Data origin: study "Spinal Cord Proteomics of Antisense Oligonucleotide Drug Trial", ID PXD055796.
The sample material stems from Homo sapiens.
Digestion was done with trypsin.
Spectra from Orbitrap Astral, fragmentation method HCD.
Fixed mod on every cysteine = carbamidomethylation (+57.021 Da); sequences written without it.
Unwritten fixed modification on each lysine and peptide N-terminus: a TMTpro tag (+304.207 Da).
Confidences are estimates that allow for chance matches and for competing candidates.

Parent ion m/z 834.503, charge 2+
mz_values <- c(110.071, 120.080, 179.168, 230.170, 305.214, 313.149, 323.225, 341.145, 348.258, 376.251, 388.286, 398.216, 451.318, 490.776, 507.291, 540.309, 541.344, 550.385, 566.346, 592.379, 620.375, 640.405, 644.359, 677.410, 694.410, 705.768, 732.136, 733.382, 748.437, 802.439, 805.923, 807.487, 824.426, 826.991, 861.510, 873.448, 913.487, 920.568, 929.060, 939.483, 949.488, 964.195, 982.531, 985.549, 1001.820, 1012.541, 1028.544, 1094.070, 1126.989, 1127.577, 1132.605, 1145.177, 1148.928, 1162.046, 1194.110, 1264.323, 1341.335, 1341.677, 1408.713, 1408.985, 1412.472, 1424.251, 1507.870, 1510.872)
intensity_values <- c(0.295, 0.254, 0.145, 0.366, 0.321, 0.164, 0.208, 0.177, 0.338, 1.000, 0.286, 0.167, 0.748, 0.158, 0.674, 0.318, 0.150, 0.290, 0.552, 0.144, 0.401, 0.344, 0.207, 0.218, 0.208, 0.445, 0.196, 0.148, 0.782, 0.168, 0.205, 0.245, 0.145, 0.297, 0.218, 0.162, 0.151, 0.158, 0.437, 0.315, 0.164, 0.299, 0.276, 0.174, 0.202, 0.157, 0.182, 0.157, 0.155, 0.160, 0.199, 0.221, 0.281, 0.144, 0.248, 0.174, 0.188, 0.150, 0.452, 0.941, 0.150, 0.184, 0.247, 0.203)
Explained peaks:
y1+ +K	451.318
y2+ +D	566.346
y3+ +Q	694.410
y4+ +L	807.487
y5+ +L	920.568
b1+ +A	376.251
b2+ +M	507.291
b3+ +L	620.375
b4+ +Q	748.437
b5+ +L	861.510
a1+	348.258
a3+	592.379
tag ion	305.214
Hits:
1) AMLQLLQDK - very high, 99%
Molecular formula: C62[13C]14H132N14[15N]4O20S
Cleavages seen: 8 of 8
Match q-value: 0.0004
From protein: Interferon-induced GTP-binding protein Mx1 (MX1, P20591)
Location: 615-623
Residues whose order the peaks leave open: none